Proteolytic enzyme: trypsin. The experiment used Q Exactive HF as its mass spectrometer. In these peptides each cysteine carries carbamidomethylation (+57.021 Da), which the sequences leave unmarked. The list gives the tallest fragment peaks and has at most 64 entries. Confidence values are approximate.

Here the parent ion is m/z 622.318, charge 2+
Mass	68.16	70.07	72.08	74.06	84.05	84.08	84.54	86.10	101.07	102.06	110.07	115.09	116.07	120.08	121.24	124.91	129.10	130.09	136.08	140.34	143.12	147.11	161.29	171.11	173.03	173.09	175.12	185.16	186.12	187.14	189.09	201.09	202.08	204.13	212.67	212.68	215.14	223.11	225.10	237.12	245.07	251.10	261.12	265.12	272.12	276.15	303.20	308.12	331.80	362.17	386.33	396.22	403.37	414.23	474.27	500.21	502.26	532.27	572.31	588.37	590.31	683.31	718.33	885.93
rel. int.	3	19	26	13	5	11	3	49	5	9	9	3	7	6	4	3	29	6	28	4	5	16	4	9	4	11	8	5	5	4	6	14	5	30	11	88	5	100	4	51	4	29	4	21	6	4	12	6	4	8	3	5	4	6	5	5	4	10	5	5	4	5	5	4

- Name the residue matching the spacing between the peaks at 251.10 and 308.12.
  The gap is 57.02, which matches glycine (G), residue mass 57.02.

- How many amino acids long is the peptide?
  Residue count: 12.

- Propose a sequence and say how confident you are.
  SYGGYQTAIVGK
Match confidence: 0.99
Could also be: none in contention

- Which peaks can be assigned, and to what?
  72.08 is Imm-V | 74.06 is Imm-T | 84.05 is Imm-Q-NH3 | 84.08 is Imm-K-NH3 | 86.10 is Imm-L/I | 101.07 is Imm-Q | 129.10 is y1-H2O | 130.09 is y1-NH3 | 136.08 is Imm-Y | 147.11 is y1 | 186.12 is y2-H2O | 204.13 is y2 | 223.11 is a2 | 251.10 is b2 | 303.20 is y3 | 308.12 is b3 | 414.23 is int. QTAI | 588.37 is y6

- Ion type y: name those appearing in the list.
  y1, y2, y3 and y6.

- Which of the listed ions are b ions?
  b2 and b3.

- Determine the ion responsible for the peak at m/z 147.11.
  The peak at m/z 147.11 is assigned to y1, which represents the last residue (K), charge 1+.

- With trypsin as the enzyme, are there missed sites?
  No site was missed.